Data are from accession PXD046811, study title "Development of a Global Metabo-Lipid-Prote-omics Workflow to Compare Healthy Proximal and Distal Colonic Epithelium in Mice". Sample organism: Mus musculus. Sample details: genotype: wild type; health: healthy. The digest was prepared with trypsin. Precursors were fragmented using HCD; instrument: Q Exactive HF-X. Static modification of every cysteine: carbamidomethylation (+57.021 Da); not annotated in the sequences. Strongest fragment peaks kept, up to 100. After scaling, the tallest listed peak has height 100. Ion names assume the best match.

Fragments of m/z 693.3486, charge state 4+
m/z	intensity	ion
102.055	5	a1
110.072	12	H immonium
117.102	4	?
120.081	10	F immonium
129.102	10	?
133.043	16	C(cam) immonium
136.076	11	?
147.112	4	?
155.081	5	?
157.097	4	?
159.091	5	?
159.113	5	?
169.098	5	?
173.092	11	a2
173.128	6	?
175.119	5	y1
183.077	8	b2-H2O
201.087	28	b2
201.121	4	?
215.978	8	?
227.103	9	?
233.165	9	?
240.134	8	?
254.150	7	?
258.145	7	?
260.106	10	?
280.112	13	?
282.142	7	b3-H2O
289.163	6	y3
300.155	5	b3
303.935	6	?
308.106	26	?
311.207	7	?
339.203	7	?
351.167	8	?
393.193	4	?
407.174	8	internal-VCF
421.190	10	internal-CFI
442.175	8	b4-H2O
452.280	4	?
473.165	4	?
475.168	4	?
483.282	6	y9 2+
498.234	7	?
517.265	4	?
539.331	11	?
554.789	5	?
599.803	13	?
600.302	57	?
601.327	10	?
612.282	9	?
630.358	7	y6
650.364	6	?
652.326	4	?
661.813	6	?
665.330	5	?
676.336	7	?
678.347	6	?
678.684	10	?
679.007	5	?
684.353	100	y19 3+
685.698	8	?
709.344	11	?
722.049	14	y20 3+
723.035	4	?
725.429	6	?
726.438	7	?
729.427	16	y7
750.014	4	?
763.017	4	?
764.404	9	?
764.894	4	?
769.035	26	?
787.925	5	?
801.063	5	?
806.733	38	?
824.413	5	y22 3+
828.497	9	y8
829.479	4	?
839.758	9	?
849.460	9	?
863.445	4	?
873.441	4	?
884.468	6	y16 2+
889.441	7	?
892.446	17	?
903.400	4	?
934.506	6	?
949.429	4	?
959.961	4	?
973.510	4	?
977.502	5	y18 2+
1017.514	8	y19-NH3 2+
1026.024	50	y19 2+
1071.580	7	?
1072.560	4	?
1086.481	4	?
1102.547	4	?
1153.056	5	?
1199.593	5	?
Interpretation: EAVCFIPGEGHTLQEHHVVLVEGGR
Match confidence: very strong
Modifications: only the fixed ones
Theoretical neutral mass: 2769.3657 Da
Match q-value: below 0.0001
Order not fixed by the main ion series: E1-A2, C4-F5, G8-E9, G10-H16, L20-E22